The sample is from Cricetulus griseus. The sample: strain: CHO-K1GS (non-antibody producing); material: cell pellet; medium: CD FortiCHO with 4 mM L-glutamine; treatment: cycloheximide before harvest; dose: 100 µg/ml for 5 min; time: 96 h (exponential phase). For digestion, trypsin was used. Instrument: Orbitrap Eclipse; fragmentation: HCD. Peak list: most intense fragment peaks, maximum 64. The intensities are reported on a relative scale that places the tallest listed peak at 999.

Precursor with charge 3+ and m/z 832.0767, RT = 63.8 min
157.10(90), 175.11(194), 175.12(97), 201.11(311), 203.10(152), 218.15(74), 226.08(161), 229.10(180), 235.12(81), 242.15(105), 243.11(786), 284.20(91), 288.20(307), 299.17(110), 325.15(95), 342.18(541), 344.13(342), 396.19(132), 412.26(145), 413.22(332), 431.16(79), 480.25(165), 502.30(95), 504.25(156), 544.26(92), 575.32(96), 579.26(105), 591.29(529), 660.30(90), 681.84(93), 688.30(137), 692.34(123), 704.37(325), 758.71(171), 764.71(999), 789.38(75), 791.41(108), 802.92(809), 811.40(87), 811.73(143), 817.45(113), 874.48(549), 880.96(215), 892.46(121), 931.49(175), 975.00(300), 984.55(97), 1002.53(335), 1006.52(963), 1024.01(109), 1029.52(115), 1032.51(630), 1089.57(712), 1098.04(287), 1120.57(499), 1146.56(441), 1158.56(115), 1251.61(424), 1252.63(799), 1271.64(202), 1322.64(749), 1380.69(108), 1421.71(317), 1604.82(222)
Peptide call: TTPMDSTGVPHVLEHTVLC(cam)GSQK
Match confidence: very high, 99%
Mods: carbamidomethylation on C19
Error: +3.6 ppm
Explained intensity: 34%
Neutral mass: 2493.208 Da
Fragment annotation: {"y21(3+)": 764.71, "y14(2+)": 802.92, "y19(2+)": 1032.51, "y21(2+)": 1146.56, "internal PMD": 344.13, "y18(2+)": 975.00, "y20(2+)": 1098.04, "y14": 1604.82, "y16(2+)": 880.96, "y11": 1271.64, "a2": 175.11, "y17(2+)": 931.49, "b2": 203.10, "y6": 692.34, "y8": 892.46, "y10": 1158.56, "y9": 1029.52, "y19-17(2+)": 1024.01, "y7": 791.41, "y5": 579.26, "internal PMDS": 431.16}